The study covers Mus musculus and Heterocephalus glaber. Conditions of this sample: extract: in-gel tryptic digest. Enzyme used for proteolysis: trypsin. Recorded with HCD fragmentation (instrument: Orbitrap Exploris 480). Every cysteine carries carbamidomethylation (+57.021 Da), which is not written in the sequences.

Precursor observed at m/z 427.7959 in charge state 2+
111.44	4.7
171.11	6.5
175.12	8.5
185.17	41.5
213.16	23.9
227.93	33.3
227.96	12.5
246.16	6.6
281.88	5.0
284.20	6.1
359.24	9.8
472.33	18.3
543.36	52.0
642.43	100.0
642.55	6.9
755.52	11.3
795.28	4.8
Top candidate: VLVALLAR
ID confidence: 0.50
Not ruled out: VLVAILAR 0.50
The I/L forms fit the peaks equally well.
Measured neutral mass: 853.577 Da
Fragment annotation (first sequence):
- 171.11: internal VA
- 175.12: y1
- 185.17: a2
- 213.16: b2
- 246.16: y2
- 359.24: y3
- 472.33: y4
- 543.36: y5
- 642.43: y6
- 755.52: y7